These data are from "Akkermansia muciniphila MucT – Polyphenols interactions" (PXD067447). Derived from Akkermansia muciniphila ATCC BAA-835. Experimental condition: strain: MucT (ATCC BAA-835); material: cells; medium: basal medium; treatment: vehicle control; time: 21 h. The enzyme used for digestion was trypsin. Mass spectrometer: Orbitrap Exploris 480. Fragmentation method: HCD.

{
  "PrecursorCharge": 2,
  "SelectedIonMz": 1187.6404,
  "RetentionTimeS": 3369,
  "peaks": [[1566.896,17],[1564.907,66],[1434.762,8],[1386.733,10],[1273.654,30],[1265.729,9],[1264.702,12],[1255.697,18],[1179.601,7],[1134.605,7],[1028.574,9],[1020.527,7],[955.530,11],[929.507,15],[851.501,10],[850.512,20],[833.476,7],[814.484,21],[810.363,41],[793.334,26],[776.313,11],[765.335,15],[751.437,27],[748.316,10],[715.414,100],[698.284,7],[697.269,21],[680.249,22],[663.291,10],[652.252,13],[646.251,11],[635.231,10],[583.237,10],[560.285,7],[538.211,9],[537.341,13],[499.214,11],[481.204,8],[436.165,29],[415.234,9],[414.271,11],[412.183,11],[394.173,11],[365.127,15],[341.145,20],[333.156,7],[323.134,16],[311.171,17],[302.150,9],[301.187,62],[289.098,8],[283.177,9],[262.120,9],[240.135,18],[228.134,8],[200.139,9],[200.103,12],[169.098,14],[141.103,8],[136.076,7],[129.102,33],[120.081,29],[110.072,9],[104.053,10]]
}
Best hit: FCNAFNIPLVNLVDVPGFLPGK
Chance of being right: 0.99
Alternative assignments: nothing close
Modifications: none
Mass error: +4.5 ppm
Share of listed intensity explained: 57%
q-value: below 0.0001
Precursor neutral mass: 2373.266 Da
Fragment ions:
  120.081 Imm-F
  129.102 y_1-H2O
  200.139 int. NI-CO
  228.134 int. NI
  262.120 int. FN
  283.177 y_3-H2O
  289.098 int. CNA
  301.187 y_3
  302.150 int. PGF
  333.156 int. NAF
  365.127 b_3
  414.271 y_4
  415.234 int. PGFL
  436.165 b_4
  537.341 int. PLVNL
  583.237 b_5
  680.249 b_6-NH3
  697.269 b_6
  715.414 y_7
  793.334 b_7-NH3
  810.363 b_7
  814.484 y_8
  929.507 y_9
  1028.574 y_10
  1255.697 y_12
  1564.907 y_15